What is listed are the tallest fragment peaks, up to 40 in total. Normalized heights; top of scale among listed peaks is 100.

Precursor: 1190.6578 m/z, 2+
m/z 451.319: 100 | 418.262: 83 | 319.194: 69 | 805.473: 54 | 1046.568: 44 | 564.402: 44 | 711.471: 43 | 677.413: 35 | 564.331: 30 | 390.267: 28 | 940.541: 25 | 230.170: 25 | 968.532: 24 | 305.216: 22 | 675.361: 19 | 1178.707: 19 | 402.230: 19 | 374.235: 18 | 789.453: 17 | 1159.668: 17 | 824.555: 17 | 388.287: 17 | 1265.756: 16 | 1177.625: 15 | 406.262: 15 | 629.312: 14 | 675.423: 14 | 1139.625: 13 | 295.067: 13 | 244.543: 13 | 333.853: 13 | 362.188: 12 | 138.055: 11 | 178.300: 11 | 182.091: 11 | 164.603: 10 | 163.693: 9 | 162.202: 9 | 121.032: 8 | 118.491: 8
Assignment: [TMTpro]-TGTLQYM[Oxidation]SPEQLFLK[TMTpro] (0.99)
PTMs: a TMTpro tag on the N-terminus, oxidation on M7 and a TMTpro tag on K15
Formula: C96[13C]14H176N20[15N]4O31S
Calculated mass: 2379.3005 Da
Precursor error: +0.2 ppm
Explained intensity: 44%
Cleavages seen: 10 of 14
Neutral mass: 2379.301 Da
Stretches of unproven order: G2-T3, M7-S8, P9-Q11
Labelled peaks:
305.22	tag ion
406.26	b(1)
451.32	y(1)
564.33	b(3)
564.40	y(2)
677.41	b(4)
711.47	y(3)
805.47	b(5)
824.56	y(4)
940.54	a(6)
968.53	b(6)
1178.71	y(7)

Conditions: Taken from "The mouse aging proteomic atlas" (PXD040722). Sample: Mus musculus. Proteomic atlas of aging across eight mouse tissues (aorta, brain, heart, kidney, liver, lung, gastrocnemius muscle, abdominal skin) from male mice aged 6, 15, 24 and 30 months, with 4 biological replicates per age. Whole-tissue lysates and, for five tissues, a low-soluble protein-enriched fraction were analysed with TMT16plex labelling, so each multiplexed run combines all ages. Sample conditions: strain: C57BL/6J; genotype: wild type; mixed in run: ages 6, 15, 24 and 30 months. Digestion was done with trypsin. Instrument: Orbitrap Fusion Lumos.